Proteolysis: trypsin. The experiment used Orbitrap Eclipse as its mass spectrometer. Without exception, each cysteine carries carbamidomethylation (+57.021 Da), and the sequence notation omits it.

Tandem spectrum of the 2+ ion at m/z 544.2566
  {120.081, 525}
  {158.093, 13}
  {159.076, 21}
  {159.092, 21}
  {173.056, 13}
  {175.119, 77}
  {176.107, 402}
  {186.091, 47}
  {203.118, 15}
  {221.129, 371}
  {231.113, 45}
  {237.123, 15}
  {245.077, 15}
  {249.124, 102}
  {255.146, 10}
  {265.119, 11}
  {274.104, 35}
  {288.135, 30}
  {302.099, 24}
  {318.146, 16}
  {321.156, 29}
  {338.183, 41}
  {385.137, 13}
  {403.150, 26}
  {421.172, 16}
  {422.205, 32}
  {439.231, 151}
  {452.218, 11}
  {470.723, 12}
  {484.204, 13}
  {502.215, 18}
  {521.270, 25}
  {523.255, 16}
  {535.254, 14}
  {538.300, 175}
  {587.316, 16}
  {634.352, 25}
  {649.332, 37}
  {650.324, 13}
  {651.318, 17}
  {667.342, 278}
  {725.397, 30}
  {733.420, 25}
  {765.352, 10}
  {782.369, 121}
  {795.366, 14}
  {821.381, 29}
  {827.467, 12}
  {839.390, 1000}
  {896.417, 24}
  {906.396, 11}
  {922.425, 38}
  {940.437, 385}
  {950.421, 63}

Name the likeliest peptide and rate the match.
- FTGDEVTYR (0.99)

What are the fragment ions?
y1 (175.12), y2 (338.18), y3 (439.23), y4 (538.30), y5 (667.34), y6 (782.37), y7 (839.39), y8 (940.44), y8^2+ (470.72), b2 (249.12), b4 (421.17), y1-NH3 (158.09), y2-NH3 (321.16), y3-NH3 (422.21), y4-NH3 (521.27), y5-H2O (649.33), y7-H2O (821.38), y8-H2O (922.43), b2-H2O (231.11), b3-H2O (288.14), a2 (221.13), precursor-H2O^2+ (535.25), int. TG (159.08), int. GD (173.06), int. TY-CO (237.12), int. DE (245.08), int. TY (265.12), int. TGD (274.10), int. GDE (302.10), int. TGDE (403.15), immonium F (120.08)